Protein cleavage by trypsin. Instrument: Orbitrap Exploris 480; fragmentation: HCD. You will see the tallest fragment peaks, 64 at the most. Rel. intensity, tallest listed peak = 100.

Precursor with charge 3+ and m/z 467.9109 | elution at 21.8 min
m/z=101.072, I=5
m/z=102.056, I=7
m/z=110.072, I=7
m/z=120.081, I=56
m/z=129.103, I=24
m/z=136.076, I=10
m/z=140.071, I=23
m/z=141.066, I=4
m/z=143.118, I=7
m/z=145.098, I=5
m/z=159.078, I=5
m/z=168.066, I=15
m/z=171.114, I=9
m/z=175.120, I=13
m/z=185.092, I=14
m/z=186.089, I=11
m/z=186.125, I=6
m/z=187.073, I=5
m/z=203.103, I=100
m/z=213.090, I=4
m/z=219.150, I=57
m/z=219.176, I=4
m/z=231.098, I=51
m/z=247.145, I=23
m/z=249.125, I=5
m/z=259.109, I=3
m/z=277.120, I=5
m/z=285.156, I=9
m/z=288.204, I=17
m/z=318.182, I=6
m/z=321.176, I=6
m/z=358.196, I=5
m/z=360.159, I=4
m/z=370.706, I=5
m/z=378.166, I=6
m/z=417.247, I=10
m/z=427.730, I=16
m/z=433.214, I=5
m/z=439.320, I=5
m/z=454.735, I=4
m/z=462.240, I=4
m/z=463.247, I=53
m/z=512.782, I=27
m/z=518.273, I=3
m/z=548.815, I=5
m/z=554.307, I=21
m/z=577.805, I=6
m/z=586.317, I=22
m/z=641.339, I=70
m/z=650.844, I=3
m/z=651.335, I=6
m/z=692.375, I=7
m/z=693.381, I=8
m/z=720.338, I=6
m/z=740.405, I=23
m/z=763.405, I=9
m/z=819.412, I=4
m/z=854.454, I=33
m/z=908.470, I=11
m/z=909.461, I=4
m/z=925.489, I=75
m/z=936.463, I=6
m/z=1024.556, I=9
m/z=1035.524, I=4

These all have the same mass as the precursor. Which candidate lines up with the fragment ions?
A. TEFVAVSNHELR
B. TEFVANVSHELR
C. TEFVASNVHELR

B - TEFVANVSHELR. Compare the matched b and y ions: 14 for A, 18 for B and 14 for C.

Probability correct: 0.99
Identified fragments:
y1+	175.12
y2+	288.20
y3+	417.25
y4+	554.31
y5+	641.34
y5++	321.18
y6+	740.41
y6++	370.71
y7+	854.45
y7++	427.73
y8+	925.49
y8++	463.25
y9+	1024.56
y9++	512.78
y10++	586.32
y11++	650.84
b2+	231.10
b3+	378.17
y8-NH3+	908.47
y8-NH3++	454.74
y10-NH3++	577.81
b2-H2O+	213.09
b3-H2O+	360.16
a2+	203.10
prec-NH3+++	462.24
VA-CO internal	143.12
VA internal	171.11
AN internal	186.09
FV-CO internal	219.15
FV internal	247.15
EF-CO internal	249.13
EF-H2O internal	259.11
EF internal	277.12
VAN internal	285.16
FVA internal	318.18
E immonium	102.06
H immonium	110.07
F immonium	120.08